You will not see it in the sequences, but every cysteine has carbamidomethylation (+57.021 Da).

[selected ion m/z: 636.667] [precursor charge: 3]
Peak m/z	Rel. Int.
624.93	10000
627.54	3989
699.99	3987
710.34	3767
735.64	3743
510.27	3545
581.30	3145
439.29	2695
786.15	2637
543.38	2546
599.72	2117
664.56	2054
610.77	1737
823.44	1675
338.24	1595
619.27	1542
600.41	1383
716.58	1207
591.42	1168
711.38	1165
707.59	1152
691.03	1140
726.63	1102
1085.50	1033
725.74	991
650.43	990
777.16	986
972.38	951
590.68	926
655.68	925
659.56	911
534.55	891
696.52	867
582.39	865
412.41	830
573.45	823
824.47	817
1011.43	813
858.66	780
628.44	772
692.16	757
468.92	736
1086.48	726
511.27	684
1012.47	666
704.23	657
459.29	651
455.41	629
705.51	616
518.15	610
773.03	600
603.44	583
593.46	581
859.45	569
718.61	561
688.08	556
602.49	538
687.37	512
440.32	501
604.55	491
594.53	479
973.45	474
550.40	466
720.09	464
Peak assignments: y2 = 338.24 | y3 = 439.29 | y4 = 510.27 | y5 = 581.30 | y6 = 710.34 | y7 = 823.44 | y7²⁺ = 412.41 | y8²⁺ = 468.92 | y11²⁺ = 602.49 | y12²⁺ = 659.56 | y13²⁺ = 716.58 | y14²⁺ = 773.03 | b9 = 972.38 | b10 = 1085.50 | b10²⁺ = 543.38 | b11²⁺ = 599.72 | b12²⁺ = 664.56 | b13²⁺ = 699.99 | b14²⁺ = 735.64 | b15²⁺ = 786.15 | y11-H2O²⁺ = 593.46 | y12-H2O²⁺ = 650.43 | b4-H2O = 459.29 | b6-H2O = 687.37 | b13-H2O²⁺ = 691.03 | b14-H2O²⁺ = 726.63 | b15-H2O²⁺ = 777.16 | y3 13C = 440.32 | y4 13C = 511.27 | y5 13C = 582.39 | y6 13C = 711.38 | y7 13C = 824.47 | b9 13C = 973.45 | b10 13C = 1086.48
Possible sequences: {"EYALNNGPILIEAATYR": "99%"}
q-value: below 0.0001
Measured neutral mass: 1906.979 Da

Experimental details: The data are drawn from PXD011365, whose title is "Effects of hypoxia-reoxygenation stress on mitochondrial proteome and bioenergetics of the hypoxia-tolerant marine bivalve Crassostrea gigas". Taxon: Magallana gigas. Sample details: material: gill mitochondria; extract: phosphoprotein-enriched mitochondrial proteins. The proteins had been digested by trypsin. MS2 resolution: low (0.5 m/z tolerance).